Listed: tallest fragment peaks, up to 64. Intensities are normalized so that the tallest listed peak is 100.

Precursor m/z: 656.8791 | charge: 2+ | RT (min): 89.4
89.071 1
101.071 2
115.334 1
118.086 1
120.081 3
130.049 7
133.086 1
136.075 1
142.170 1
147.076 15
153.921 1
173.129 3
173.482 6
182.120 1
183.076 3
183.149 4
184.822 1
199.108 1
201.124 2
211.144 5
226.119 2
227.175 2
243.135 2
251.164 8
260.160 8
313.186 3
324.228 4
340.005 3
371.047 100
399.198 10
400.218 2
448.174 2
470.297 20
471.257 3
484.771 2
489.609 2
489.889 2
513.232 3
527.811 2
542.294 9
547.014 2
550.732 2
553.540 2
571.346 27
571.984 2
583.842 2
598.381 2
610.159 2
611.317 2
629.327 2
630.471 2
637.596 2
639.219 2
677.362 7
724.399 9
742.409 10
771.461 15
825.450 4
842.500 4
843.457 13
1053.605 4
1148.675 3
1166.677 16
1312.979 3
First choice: AQISAASITPLLQ, confident
Molecular formula: C58H101N15O19; Calculated mass: 1311.7398 Da; Mass error: +2.9 ppm; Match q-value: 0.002; Taxon: Homo sapiens
What each peak is: 101.071 immonium Q; 130.049 y1-NH3+; 147.076 y1+; 173.129 int IS-CO; 183.076 b2-NH3+; 183.149 int PL-CO; 199.108 int TP; 201.124 int IS; 211.144 int PL; 227.175 int LL; 243.135 y2-NH3+; 260.160 y2+; 313.186 b3+; 324.228 int PLL; 400.218 b4+; 470.297 y4+; 471.257 b5+; 542.294 b6+; 571.346 y5+; 611.317 b7-H2O+; 629.327 b7+; 724.399 b8-H2O+; 742.409 b8+; 771.461 y7+; 825.450 b9-H2O+; 842.500 y8+; 843.457 b9+; 1148.675 b12-H2O+; 1166.677 b12+

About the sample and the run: In terms of species, the sample is from Homo sapiens. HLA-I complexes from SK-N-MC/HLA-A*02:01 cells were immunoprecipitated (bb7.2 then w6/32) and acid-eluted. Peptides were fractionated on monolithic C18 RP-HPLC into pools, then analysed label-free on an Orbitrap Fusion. Sample conditions: run type: fraction series; strain: SK-N-MC expressing HLA-A*02:01; material: cells; health: Ewing sarcoma; treatment: untreated; extract: HLA class I peptides (bb7.2 immunoprecipitation); fraction: 6. The peptides under study were measured in the absence of a protease digestion step. Note that the instrument was Orbitrap Fusion.